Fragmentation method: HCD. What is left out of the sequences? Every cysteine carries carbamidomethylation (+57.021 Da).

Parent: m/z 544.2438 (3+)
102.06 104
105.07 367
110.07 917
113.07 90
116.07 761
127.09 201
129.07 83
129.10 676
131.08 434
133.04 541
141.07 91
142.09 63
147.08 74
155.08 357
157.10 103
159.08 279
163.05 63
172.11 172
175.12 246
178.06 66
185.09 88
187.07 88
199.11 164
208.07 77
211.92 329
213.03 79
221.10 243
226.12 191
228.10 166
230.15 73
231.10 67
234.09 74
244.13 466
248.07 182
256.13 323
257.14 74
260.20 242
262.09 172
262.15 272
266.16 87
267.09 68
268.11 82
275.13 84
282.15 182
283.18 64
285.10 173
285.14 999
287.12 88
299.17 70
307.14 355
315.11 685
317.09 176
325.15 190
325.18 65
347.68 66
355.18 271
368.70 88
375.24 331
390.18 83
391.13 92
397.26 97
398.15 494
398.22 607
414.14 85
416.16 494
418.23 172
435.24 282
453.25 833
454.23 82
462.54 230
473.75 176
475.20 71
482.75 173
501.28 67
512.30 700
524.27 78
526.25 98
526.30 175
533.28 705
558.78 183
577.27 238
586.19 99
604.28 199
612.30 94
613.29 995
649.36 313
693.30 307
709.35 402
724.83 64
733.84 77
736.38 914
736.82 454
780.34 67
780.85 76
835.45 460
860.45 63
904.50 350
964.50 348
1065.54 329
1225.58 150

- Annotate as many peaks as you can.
  y1 +R: 175.12
y2 +S: 262.15
y3 +I: 375.24
y4 +H: 512.30
y5 +H: 649.36
y5++: 325.18
y6 +S: 736.38
y6++: 368.70
y7 +V: 835.45
y7++: 418.23
y8 +E: 964.50
y8++: 482.75
y9 +T: 1065.54
y9++: 533.28
y10 +C: 1225.58
y10++: 613.29
y11++ +C: 693.30
y11+++: 462.54
y12++ +S: 736.82
y13++ +S: 780.34
b2 +AS: 159.08
y8-H2O++: 473.75
y9-H2O++: 524.27
y10-H2O++: 604.28
b2-H2O: 141.07
b3-H2O: 228.10
a2: 131.08
internal-CTE: 391.13
immonium E: 102.06
immonium H: 110.07
immonium C(cam): 133.04
y13++ M+1: 780.85

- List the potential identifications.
  ASSCCTEVSHHISR (confidence 99%)